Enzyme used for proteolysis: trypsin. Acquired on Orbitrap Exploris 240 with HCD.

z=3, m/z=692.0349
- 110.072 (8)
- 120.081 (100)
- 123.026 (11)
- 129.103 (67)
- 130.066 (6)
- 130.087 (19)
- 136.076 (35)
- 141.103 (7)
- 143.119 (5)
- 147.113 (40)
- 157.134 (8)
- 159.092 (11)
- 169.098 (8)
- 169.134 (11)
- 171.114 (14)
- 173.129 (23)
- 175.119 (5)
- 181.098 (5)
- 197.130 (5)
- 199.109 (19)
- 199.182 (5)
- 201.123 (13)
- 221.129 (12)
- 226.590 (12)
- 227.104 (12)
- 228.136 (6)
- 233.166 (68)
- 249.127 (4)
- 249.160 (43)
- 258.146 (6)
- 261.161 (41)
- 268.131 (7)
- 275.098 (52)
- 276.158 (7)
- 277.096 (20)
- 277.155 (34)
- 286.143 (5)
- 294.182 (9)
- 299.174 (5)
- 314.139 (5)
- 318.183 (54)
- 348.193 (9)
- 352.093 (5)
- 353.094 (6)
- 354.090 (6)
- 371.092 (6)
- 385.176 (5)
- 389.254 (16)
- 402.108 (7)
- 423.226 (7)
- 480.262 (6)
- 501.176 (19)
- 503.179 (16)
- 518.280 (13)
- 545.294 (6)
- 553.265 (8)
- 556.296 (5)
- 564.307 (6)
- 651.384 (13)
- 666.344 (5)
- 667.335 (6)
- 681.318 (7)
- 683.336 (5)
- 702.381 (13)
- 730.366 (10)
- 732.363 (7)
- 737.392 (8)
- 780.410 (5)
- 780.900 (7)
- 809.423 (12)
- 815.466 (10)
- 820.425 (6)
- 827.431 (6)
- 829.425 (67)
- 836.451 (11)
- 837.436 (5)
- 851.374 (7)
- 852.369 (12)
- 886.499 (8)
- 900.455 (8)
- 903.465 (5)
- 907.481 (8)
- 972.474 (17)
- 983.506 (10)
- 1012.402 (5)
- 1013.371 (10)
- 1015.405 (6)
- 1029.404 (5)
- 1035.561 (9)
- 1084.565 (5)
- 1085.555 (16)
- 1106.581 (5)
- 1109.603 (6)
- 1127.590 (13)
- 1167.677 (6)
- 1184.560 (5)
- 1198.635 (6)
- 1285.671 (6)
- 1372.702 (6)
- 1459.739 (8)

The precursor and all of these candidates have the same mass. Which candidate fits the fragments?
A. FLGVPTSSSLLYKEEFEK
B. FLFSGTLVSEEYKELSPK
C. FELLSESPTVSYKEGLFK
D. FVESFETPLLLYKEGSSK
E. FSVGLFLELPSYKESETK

(A)
b and y ions that find a matching peak: 16 for A, 3 for B, 2 for C, 1 for D and 1 for E.

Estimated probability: 0.99
Ion assignments: immonium F at 120.081; y1-H2O at 129.103; y1-NH3 at 130.087; immonium Y at 136.076; LG-CO internal at 143.119; y1 at 147.113; VP-CO internal at 169.134; LG internal at 171.114; SL-CO internal at 173.129; PT-H2O internal at 181.098; VP internal at 197.130; PT internal at 199.109; SL internal at 201.123; a2 at 233.166; LY-CO internal at 249.160; y2-H2O at 258.146; b2 at 261.161; PTS-H2O internal at 268.131; y2 at 276.158; LY internal at 277.155; PTS internal at 286.143; b3 at 318.183; y3 at 423.226; y5 at 681.318; b7 at 702.381; y12++ at 730.366; y13++ at 780.900; y14-H2O++ at 820.425; y14++ at 829.425; y7 at 972.474; y8 at 1085.555; y9 at 1198.635; y10 at 1285.671; y11 at 1372.702; y12 at 1459.739